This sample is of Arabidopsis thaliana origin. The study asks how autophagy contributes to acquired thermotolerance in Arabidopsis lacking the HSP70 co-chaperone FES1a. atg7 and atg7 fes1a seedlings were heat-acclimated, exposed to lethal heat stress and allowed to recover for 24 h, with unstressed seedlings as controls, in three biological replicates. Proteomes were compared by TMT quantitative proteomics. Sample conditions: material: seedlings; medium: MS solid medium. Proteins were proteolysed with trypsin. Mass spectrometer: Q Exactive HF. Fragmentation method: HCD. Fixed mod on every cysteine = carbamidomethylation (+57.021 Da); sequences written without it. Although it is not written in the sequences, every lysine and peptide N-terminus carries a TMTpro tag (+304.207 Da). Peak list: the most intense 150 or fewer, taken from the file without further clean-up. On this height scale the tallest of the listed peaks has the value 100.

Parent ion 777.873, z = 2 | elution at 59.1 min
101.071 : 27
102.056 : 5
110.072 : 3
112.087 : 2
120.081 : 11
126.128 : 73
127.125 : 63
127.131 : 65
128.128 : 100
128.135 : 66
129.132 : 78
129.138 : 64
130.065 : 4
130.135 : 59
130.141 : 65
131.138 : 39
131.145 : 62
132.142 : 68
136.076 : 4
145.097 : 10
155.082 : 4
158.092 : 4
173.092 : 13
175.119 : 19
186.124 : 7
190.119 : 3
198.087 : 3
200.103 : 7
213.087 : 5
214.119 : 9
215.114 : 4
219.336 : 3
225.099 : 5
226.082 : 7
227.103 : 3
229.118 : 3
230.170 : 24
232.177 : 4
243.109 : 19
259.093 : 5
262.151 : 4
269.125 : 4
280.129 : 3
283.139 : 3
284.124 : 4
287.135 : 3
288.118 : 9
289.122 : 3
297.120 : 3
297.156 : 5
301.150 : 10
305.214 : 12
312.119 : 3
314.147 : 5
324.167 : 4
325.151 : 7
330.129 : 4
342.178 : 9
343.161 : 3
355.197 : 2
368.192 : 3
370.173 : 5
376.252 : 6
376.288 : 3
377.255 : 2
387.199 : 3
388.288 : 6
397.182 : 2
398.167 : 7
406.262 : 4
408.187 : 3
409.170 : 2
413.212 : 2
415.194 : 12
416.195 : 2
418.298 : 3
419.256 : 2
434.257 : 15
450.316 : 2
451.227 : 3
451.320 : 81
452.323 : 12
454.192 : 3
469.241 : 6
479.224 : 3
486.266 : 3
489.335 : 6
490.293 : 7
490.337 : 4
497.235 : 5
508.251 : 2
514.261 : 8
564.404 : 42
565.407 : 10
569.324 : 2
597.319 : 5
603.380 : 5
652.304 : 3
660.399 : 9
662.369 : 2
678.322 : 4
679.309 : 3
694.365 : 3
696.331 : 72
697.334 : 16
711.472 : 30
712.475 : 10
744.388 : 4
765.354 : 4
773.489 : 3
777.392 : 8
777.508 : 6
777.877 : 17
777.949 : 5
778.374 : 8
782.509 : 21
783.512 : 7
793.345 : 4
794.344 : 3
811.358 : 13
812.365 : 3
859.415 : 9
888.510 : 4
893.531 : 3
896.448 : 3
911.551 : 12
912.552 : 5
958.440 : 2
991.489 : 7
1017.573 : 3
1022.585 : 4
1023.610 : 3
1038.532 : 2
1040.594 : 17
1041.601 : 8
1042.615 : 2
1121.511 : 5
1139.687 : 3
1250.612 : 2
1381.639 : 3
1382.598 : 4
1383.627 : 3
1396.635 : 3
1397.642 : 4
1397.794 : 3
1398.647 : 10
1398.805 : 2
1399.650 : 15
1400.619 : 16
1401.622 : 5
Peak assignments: y1 +R at 175.119 | y3 +FE at 451.227 | y4 +G at 508.251 | y6 +ST at 696.331 | y7 +N(+0.98) at 811.358 | b1 +E at 434.257 | b2 +Y at 597.319 | b3 +F at 744.388 | b4 +N(+0.98) at 859.415 | y1-17 at 158.092 | y2-17 at 287.135 | y6-18 at 678.322 | y6-17 at 679.309 | y7-18 at 793.345 | y7-18^2 at 397.182 | a1 at 406.262 | a2 at 569.324 | precursor^2 at 777.877 | immonium E at 102.056 | immonium R-17 at 112.087 | immonium F at 120.081 | immonium Y at 136.076 | cleaved tag at 305.214 | tag reporter at 126.128 | tag reporter at 127.125 | tag reporter at 127.131 | tag reporter at 128.128 | tag reporter at 128.135 | tag reporter at 129.132 | tag reporter at 129.138 | tag reporter at 130.135 | tag reporter at 130.141 | tag reporter at 131.138 | tag reporter at 131.145 | tag reporter at 132.142 | y6 13C at 697.334 | precursor^2 13C at 778.374 | y7-18 13C at 794.344 | y7 13C at 812.365
First choice: EYFN(+0.98)STGFER
Reliability: 99%
Modified residues: deamidation on N4
Elemental formula: C64[13C]7H100N14[15N]2O23
Calculated mass: 1553.7323 Da
Bond coverage: 7 of 9
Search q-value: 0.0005
Protein: Magnesium protoporphyrin IX methyltransferase, chloroplastic (CHLM, Q9SW18)
Species: Arabidopsis thaliana
Observed mass: 1553.731 Da
Residues whose order the peaks leave open: S5-T6, F8-E9